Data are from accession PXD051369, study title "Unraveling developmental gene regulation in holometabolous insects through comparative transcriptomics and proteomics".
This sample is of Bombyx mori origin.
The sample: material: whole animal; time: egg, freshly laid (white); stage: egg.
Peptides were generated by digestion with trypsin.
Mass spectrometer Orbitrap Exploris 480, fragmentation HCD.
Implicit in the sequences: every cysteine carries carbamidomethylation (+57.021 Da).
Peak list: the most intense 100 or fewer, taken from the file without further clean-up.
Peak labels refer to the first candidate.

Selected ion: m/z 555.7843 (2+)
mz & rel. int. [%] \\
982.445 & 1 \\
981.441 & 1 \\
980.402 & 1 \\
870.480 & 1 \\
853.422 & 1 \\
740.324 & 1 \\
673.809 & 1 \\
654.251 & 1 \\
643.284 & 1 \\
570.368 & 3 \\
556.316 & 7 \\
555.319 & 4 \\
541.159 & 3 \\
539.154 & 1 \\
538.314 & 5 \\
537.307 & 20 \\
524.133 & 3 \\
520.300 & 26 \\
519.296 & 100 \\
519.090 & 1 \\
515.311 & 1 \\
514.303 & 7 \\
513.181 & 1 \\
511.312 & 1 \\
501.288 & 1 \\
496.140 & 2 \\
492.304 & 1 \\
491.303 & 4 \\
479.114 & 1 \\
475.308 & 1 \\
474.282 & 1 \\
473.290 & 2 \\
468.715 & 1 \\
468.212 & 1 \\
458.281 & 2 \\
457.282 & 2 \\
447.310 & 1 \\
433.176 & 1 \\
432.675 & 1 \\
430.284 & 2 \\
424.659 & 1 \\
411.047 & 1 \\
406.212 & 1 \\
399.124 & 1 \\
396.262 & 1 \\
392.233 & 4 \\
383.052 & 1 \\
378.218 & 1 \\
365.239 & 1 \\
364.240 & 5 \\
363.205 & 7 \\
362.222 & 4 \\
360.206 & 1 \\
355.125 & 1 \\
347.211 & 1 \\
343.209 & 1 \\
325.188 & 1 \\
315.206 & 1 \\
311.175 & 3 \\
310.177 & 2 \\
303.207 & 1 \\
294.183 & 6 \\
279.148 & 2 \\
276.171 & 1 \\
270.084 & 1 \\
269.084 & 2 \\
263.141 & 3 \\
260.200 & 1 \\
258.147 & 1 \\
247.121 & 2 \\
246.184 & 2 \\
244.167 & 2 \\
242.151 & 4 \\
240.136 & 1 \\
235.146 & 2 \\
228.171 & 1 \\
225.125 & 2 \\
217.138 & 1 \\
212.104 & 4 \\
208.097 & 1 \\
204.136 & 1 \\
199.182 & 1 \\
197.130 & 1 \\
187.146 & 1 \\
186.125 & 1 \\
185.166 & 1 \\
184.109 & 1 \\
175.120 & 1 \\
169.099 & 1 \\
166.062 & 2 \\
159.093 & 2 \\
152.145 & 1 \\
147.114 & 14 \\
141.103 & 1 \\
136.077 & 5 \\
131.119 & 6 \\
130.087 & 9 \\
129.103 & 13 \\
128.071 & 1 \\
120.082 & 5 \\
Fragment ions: 147.114: y(1) +K | 310.177: y(2) +Y | 740.324: y(5) +EDW | 853.422: y(6) +L | 982.445: y(7) +E | 258.147: b(2) +KE | 129.103: y(1)-H2O | 130.087: y(1)-NH3 | 240.136: b(2)-H2O | 136.077: imm(Y) | 159.093: imm(W)
Top hit: KELEDWYK
Reliability: 90%
Modified residues: none; Chemical formula: C52H75N11O16; Theoretical neutral mass: 1109.5393 Da; Error: +13.2 ppm; Explained intensity: 14%; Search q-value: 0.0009; Precursor neutral mass: 1109.554 Da